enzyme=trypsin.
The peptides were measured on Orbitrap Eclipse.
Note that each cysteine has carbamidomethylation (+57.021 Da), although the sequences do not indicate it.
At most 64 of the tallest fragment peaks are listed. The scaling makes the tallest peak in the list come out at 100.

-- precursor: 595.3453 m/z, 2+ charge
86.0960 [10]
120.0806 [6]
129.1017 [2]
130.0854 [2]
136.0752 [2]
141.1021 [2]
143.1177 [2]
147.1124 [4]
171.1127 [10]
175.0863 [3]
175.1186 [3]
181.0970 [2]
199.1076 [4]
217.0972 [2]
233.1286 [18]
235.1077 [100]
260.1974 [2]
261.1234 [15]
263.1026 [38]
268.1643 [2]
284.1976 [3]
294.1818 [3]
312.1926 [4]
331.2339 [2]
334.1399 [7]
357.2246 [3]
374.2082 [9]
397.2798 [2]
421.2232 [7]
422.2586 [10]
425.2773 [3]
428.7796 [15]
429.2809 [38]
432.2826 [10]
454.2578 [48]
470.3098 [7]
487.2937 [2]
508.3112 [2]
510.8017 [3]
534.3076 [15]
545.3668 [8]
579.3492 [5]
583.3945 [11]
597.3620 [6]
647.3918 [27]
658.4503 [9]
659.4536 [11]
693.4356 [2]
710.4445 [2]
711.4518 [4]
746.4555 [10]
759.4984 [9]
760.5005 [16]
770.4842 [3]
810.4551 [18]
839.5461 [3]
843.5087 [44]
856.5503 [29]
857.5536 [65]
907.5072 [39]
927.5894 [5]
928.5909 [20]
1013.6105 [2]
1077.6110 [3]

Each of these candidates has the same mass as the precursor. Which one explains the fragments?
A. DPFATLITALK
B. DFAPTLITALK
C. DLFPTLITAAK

Which one? B, DFAPTLITALK.

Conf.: very high, 99%
Explained peaks: 235.1077: a2, 263.1026: b2, 856.5503: y8, 428.7796: y8^2+, 432.2826: y4, 86.0960: Imm-L/I, 759.4984: y7, 658.4503: y6, 545.3668: y5, 334.1399: b3, 597.3620: internal PTLITA, 120.0806: Imm-F, 927.5894: y9, 312.1926: internal PTL, 147.1124: y1, 425.2773: internal PTLI, 294.1818: internal PTL-H2O, 260.1974: y2, 129.1017: y1-H2O, 331.2339: y3, 130.0854: y1-NH3
Probable co-eluting peptide: LGLPYLLVM(+15.99)R/2 at m/z 595.85, with 171.1127: b2, 175.1186: y1, 284.1976: b3, 421.2232: y3, 534.3076: y4, 647.3918: y5, 770.4842: b7, 810.4551: y6, 907.5072: y7, 1077.6110: y9